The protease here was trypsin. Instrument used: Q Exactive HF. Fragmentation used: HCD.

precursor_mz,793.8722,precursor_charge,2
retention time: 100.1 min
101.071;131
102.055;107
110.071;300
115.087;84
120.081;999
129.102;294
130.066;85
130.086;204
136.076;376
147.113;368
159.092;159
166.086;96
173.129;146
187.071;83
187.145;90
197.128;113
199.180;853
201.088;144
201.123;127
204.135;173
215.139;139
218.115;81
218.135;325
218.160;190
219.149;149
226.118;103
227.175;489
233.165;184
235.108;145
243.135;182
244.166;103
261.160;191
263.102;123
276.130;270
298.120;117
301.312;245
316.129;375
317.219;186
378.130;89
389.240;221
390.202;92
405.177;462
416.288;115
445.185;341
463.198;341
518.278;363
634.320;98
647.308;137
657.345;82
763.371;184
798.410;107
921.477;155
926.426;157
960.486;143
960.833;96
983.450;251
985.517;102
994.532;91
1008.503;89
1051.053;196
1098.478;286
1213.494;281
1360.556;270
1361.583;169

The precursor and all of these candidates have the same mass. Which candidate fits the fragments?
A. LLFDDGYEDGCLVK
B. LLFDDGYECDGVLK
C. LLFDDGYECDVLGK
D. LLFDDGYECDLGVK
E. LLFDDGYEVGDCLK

The answer is C. Series b and y, matched ions: 9 for A, 10 for B, 12 for C, 10 for D and 9 for E.

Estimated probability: 99%
Peak annotations:
102.055  immonium E
120.081  immonium F
129.102  y1-H2O
130.086  y1-NH3
136.076  immonium Y
147.113  y1
199.180  a2
204.135  y2
227.175  b2
317.219  y3
378.130  int(FDD)
416.288  y4
634.320  y6
763.371  y7
926.426  y8
983.450  y9
1098.478  y10
1213.494  y11
1360.556  y12